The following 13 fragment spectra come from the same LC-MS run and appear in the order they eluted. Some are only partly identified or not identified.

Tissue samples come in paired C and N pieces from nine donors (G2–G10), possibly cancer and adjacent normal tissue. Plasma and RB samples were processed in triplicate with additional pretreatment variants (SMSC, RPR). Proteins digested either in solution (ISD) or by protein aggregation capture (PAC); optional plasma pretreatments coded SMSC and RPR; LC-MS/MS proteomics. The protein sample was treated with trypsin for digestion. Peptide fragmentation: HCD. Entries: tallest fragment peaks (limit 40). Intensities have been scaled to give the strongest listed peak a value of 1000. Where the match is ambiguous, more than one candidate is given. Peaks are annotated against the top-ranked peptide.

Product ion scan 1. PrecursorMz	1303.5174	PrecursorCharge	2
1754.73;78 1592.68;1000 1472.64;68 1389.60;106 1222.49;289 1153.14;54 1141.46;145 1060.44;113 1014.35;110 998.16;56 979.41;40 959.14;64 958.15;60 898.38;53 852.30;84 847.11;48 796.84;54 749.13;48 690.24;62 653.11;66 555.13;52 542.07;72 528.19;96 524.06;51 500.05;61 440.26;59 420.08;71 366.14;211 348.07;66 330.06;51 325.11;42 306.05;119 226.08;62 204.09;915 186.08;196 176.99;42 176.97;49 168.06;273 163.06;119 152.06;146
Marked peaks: none
Putative peptide: unassigned

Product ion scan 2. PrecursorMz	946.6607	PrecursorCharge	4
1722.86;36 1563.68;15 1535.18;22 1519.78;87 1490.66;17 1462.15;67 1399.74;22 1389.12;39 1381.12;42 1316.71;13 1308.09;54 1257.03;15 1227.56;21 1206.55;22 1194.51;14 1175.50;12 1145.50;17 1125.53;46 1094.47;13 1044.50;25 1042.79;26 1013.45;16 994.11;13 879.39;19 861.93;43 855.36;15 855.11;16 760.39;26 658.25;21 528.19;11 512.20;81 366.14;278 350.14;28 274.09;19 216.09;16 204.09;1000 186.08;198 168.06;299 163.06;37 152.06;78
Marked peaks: none
Putative peptide: no peptide assigned

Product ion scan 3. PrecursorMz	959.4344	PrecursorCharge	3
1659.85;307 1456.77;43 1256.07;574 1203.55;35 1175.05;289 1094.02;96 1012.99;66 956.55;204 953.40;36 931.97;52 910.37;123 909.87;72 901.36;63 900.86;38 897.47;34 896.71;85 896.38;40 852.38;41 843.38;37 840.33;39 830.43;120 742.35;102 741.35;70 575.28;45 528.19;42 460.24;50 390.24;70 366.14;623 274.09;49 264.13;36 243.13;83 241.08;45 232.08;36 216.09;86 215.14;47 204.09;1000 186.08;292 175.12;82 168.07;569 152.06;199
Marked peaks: y1 +R 175.12, y3 +SK 390.24, y9 956.55, HexNAc-2H2O oxonium 168.07, HexNAc-H2O oxonium 186.08, HexNAc oxonium 204.09, HexHexNAc oxonium 366.14, Hex2HexNAc oxonium 528.19, Y1^2 830.43, Y2^2 931.97, Y3^2 1012.99, Y4^2 1094.02, Y5^2 1175.05, Y0 1456.77, Y1 1659.85
Putative peptide: LN(HexNAc3Hex5)GTDPIVAADSKR
Certainty: fairly high, 90%
Elemental formula: C115H194N22O62
Cleavages seen: 3 of 13

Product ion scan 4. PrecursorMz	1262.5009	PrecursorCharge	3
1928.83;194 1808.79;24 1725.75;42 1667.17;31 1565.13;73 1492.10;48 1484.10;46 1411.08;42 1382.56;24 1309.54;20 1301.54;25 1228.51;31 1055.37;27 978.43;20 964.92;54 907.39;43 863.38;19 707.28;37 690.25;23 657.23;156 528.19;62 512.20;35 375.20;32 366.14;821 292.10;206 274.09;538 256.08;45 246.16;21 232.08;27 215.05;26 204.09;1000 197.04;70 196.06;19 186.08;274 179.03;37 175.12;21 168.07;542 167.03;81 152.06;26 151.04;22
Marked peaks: y1 +R 175.12, y2 +A 246.16, y3 +E 375.20, y6 +C(cam)GD 707.28, y8 +SI 907.39, y9 +A 978.43, y6-NH3 690.25, HexNAc-2H2O oxonium 168.07, HexNAc-H2O oxonium 186.08, HexNAc oxonium 204.09, NeuAc-H2O oxonium 274.09, NeuAc oxonium 292.10, HexHexNAc oxonium 366.14, HexHexNAcFuc oxonium 512.20, Hex2HexNAc oxonium 528.19, HexHexNAcNeuAc oxonium 657.23, Y0^2 863.38, Y1^2 964.92, Y4^2 1228.51, Y5^2 1309.54, Y0 1725.75, Y1 1928.83
Putative peptide: LTSC(cam)ATN(HexNAc4Hex5Fuc1NeuAc1)ASIC(cam)GDEAR
Certainty: fairly high, 90%
Elemental formula: C145H241N27O85S2
Cleavages seen: 6 of 15

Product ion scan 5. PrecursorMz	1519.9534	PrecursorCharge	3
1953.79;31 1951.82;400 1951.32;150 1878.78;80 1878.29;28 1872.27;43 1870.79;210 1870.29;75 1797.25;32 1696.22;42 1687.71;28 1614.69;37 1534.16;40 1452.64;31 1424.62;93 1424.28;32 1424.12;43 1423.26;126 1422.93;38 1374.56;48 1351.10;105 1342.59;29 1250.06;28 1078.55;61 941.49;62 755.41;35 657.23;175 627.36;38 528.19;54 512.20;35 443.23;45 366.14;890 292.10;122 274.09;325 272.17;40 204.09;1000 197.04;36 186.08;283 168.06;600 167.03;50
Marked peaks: y2 +PR 272.17, y4 +GN 443.23, y6 +AI 627.36, y7 +Q 755.41, y8 +W 941.49, y9 +H 1078.55, HexNAc-2H2O oxonium 168.06, HexNAc-H2O oxonium 186.08, HexNAc oxonium 204.09, NeuAc-H2O oxonium 274.09, NeuAc oxonium 292.10, HexHexNAc oxonium 366.14, HexHexNAcFuc oxonium 512.20, Hex2HexNAc oxonium 528.19, HexHexNAcNeuAc oxonium 657.23, Y1^2 1351.10, Y1+Fuc^2 1424.12, Y2^2 1452.64, Y4^2 1614.69, Y1+Fuc^2 13C 1424.62
Putative peptide: C(cam)SGDGLDSDGN(HexNAc4Hex5Fuc1NeuAc1)QTLHWQAIGNPR
Certainty: fairly high, 90%
Elemental formula: C181H285N39O95S
Cleavages seen: 6 of 22

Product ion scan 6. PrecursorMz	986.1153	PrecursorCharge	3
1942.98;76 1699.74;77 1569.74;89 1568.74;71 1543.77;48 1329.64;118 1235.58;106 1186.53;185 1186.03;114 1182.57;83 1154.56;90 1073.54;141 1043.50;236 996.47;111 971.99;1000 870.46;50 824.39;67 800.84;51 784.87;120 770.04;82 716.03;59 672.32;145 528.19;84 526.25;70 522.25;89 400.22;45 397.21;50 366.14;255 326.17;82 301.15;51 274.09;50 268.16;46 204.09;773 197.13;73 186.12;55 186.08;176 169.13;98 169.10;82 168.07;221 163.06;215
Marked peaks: y7^2 397.21, b2 +GK 186.12, b3 +D 301.15, b4 +V 400.22, b2-NH3 169.10, HexNAc-2H2O oxonium 168.07, HexNAc-H2O oxonium 186.08, HexNAc oxonium 204.09, HexHexNAc oxonium 366.14, Hex2HexNAc oxonium 528.19, Y2^3 716.03, Y3^3 770.04, Y0^2 870.46, Y1^2 971.99, Y2^2 1073.54, Y3^2 1154.56, Y4^2 1235.58, Y1 1942.98
Putative peptide: GKDVTIFSVGVYNAN(HexNAc2Hex5)R
Certainty: fairly high, 90%
Elemental formula: C123H198N24O59
Cleavages seen: 4 of 15

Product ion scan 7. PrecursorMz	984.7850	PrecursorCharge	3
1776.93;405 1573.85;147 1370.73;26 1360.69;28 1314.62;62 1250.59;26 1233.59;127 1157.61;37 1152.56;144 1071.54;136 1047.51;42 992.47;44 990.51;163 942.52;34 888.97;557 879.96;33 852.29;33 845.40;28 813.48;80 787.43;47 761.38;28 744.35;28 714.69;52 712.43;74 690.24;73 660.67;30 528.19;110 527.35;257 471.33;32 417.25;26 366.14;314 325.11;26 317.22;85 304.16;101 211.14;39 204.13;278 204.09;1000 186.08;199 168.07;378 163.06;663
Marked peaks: y2 +GK 204.13, y3 +I 317.22, y5 +PL 527.35, y7 +GQ 712.43, y8 +T 813.48, y9 +E 942.52, y11 +TN 1157.61, b3 +GVF 304.16, b4 +I 417.25, b7 +TNE 761.38, b10 +TGQ 1047.51, b13 +PLI 1370.73, b7-NH3 744.35, b8-NH3 845.40, HexNAc-2H2O oxonium 168.07, HexNAc-H2O oxonium 186.08, HexNAc oxonium 204.09, HexHexNAc oxonium 366.14, Hex2HexNAc oxonium 528.19, Y2^3 660.67, Y3^3 714.69, Y0^2 787.43, Y1^2 888.97, Y2^2 990.51, Y3^2 1071.54, Y4^2 1152.56, Y5^2 1233.59, Y0 1573.85, Y1 1776.93, int. PL 211.14
Putative peptide: GVFITN(HexNAc2Hex6)ETGQPLIGK
Certainty: fairly high, 90%
Elemental formula: C123H202N20O62
Cleavages seen: 8 of 14

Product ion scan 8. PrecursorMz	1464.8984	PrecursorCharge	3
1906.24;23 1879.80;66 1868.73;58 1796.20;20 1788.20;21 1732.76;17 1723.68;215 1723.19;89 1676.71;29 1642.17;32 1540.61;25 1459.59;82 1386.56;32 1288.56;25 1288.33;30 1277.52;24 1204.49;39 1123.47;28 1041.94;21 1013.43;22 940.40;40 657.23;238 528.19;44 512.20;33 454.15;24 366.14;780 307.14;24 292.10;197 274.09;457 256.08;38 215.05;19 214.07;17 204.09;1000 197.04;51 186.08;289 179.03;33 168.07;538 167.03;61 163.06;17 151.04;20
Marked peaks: none
Putative peptide: none found

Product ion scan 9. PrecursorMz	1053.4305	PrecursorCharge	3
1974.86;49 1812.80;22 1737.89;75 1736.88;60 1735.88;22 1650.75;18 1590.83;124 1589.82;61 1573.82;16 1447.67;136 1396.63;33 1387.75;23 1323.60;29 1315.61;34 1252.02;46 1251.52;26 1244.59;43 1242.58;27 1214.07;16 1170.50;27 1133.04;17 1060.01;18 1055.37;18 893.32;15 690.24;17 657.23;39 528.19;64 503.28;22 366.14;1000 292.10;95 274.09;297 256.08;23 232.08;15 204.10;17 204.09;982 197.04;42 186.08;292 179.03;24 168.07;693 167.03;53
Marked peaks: none
Putative peptide: unknown

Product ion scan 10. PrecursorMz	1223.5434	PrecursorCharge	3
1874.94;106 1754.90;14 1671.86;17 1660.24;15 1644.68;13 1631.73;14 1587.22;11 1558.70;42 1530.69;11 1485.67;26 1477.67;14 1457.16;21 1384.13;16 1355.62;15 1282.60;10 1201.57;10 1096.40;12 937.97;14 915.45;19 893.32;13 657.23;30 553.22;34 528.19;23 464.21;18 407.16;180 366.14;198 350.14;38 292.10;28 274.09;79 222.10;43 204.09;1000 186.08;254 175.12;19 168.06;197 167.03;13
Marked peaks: none
Putative peptide: unidentified

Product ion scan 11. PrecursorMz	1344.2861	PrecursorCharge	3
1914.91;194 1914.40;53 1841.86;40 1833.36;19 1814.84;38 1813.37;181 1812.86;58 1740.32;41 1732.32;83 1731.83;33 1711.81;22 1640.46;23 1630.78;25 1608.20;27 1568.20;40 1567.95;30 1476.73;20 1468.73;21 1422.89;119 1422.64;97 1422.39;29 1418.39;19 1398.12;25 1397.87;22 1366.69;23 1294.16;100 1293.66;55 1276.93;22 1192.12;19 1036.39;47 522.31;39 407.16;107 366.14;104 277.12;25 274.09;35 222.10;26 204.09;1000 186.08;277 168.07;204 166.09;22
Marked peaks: none
Putative peptide: none found

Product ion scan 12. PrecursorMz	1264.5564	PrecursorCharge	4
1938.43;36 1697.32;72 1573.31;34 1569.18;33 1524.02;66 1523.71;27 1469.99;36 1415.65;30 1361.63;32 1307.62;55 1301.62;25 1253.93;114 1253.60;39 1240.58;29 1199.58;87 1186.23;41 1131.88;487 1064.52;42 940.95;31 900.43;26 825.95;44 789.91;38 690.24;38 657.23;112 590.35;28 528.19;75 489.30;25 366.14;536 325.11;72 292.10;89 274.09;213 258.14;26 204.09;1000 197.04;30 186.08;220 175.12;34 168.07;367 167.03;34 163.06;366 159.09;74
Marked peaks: none
Putative peptide: no confident match

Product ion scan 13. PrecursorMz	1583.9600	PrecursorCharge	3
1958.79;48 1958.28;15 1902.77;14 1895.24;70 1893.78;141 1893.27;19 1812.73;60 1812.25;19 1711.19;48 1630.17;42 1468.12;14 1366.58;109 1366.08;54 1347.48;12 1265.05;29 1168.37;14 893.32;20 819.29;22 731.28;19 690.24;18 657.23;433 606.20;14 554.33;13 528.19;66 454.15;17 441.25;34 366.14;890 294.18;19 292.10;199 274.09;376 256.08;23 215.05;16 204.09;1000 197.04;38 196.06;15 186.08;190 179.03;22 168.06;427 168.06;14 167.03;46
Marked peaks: none
Putative peptide: unidentified